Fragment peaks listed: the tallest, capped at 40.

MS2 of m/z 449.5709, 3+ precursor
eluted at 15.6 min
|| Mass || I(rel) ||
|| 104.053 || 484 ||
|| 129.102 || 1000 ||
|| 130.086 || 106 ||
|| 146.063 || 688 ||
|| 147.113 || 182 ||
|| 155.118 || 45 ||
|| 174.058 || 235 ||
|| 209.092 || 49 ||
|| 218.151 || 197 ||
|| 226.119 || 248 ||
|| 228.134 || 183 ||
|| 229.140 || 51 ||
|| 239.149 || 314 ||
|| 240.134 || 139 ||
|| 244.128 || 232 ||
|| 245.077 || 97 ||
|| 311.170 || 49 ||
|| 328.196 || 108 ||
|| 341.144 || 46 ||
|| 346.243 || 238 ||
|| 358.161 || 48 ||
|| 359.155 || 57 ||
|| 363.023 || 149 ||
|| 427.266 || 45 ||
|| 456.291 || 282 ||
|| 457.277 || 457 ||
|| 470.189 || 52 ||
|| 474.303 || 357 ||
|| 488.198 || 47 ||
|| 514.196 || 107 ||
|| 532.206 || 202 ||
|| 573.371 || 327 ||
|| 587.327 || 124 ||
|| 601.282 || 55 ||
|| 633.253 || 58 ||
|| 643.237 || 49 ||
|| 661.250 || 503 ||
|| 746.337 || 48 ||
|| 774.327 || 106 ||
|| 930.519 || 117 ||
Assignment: (carb)-MDKNELVQKAK, probable
Elemental formula: C56H99N17O19S
Precursor mass error: -8.5 ppm
Explained intensity: 49%
Source protein: 14-3-3 protein zeta/delta (YWHAZ, P63104)
What each peak is:
| m/z | ion |
|---|---|
| 104.05 | imm M |
| 129.10 | y1-H2O |
| 130.09 | y1-NH3 |
| 147.11 | y1 |
| 218.15 | y2 |
| 229.14 | y4-NH3^2 |
| 328.20 | internal QKA |
| 346.24 | y3 |
| 427.27 | internal VQKA |
| 456.29 | y4-H2O |
| 457.28 | y4-NH3 |
| 474.30 | y4 |
| 573.37 | y5 |

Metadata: Sample from Homo sapiens. Conditions of this sample: material: ejaculated spermatozoa. The digest was prepared with trypsin. Dissociation method: HCD.